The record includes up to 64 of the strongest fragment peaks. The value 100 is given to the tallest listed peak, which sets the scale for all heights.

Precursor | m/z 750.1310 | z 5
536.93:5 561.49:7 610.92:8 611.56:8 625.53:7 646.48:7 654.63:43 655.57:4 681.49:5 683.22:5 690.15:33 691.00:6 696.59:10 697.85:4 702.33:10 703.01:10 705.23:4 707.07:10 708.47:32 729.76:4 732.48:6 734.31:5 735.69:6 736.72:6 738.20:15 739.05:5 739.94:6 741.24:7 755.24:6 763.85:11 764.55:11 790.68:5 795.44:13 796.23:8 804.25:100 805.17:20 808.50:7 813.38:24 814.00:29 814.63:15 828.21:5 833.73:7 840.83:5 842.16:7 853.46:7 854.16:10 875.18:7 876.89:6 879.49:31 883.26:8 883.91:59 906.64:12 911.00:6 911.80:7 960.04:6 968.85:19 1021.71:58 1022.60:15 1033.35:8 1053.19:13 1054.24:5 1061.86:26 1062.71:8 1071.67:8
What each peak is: y11++ at 654.63; y12++ at 690.15; y16++ at 911.00; y17++ at 968.85; y19+++ at 708.47; b12++ at 707.07; b13++ at 763.85; b14++ at 813.38; b16++ at 906.64; b18++ at 1021.71; y19++ or b19-H2O++ at 1061.86
Best candidate: SEGDFDHWFGAYNVGEDDVNNASPEEAEAYRKK
Estimated confidence: 0.90
PTMs: none; Elemental formula: C163H228N44O59; Precursor error: -0.2 ppm; Bonds covered: 8 of 32; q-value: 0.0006; Neutral mass: 3745.619 Da

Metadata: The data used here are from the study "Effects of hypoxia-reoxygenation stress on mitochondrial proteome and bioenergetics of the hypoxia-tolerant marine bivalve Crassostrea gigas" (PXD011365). Organism: Magallana gigas. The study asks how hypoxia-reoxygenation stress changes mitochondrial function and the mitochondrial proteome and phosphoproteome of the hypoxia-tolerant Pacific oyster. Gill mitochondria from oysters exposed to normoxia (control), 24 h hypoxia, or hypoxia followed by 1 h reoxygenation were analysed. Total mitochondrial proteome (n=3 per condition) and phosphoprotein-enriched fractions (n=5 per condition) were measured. Digestion protease: trypsin. Fragmentation used: CID. Fragment masses are of low resolution, good to about 0.5 m/z.